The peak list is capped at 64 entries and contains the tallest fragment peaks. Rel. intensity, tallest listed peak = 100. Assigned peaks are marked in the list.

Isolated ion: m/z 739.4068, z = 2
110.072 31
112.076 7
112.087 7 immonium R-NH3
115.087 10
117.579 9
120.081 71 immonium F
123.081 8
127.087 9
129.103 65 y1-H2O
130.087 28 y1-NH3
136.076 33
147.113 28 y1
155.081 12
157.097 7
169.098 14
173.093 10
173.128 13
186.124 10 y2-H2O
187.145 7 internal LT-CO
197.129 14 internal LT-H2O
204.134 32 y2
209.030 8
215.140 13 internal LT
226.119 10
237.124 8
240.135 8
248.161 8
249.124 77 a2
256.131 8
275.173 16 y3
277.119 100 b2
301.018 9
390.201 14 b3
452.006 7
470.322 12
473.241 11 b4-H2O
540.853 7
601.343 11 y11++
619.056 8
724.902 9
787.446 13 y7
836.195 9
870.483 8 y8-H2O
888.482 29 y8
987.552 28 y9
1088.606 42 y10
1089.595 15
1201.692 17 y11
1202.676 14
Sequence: FELTVTVREQAGK (99%)
Modified residues: none
Calculated mass: 1476.7936 Da
Cleavages seen: 8 of 12
Observed mass: 1476.799 Da
Order not shown by the fragments: F1-E2, V7-Q10

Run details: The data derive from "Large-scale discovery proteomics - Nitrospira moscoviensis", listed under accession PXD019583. This sample is of Nitrospira moscoviensis origin. The sample: strain: M-1; genome: NZ_CP011801.1; material: cells; medium: NOB mineral salts medium with nitrite; setting: membrane bioreactor, steady state; extract: membrane protein fraction (DDM solubilised). Peptides were generated by digestion with trypsin. Instrument | Q Exactive.